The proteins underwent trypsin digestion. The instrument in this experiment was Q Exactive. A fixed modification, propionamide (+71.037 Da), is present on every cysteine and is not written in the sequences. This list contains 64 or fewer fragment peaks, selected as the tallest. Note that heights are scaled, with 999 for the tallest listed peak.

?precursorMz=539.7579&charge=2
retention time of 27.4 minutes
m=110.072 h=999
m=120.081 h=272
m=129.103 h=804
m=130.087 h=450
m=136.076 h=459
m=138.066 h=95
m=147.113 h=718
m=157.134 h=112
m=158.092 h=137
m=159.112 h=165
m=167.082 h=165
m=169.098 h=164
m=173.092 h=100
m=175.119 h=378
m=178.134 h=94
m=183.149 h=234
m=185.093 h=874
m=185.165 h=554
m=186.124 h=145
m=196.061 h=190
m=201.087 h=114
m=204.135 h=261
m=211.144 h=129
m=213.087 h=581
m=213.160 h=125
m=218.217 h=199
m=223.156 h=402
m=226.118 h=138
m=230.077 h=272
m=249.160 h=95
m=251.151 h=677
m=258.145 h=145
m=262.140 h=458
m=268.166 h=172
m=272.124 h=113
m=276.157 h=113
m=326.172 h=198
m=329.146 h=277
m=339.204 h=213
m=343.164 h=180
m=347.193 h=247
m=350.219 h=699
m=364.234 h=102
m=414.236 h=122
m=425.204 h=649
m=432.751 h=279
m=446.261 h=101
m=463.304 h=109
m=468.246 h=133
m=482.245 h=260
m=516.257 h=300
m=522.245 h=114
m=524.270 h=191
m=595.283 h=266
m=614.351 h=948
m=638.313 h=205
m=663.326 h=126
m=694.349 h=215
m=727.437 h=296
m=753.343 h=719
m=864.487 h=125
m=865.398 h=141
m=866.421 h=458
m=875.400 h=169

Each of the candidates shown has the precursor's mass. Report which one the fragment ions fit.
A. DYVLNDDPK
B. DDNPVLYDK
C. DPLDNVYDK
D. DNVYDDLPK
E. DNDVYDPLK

C, i.e. DPLDNVYDK. The counts of b and y ions that match are 2 for A, 4 for B, 10 for C, 4 for D and 3 for E.

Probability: 0.99
Peaks accounted for: y1-H2O at 129.10, y1-NH3 at 130.09, imm Y at 136.08, y1 at 147.11, a2 at 185.09, b2 at 213.09, y2 at 262.14, b3 at 326.17, int(DNV) at 329.15, int(LDN) at 343.16, y3 at 425.20, y8++ at 482.25, y4 at 524.27, y5 at 638.31, y6 at 753.34, y7 at 866.42